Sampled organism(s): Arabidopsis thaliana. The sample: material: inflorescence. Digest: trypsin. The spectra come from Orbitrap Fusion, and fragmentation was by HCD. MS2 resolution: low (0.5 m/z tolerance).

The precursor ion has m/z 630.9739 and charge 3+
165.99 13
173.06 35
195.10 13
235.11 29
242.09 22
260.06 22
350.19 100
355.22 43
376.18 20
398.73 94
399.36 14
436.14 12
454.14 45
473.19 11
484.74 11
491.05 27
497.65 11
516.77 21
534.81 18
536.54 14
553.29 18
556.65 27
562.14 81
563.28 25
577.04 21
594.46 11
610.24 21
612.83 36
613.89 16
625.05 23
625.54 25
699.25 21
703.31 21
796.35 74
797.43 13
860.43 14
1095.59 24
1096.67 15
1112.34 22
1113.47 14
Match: TASLIGVHGSGDPHADNSR (near certain)
PTMs: none
Calculated monoisotopic mass: 1889.8980 Da
Precursor error: +1.0 ppm
Explained intensity: 66%
Cleavages seen: 9 of 18
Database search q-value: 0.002
Peptide ends: one end was not made by the enzyme
Annotation:
- 376.18: y3
- 562.14: y5
- 699.25: y6
- 350.19: y6++
- 796.35: y7
- 398.73: y7++
- 484.74: y9++
- 1112.34: y11
- 556.65: y11++
- 703.31: y14++
- 173.06: b2
- 260.06: b3
- 1095.59: b12
- 473.19: y4-H2O
- 242.09: b3-H2O
- 355.22: b4-H2O
- 491.05: y4 or b11++
- 563.28: y5 iso1
- 797.43: y7 iso1
- 1096.67: b12 iso1
- 1113.47: y11 iso1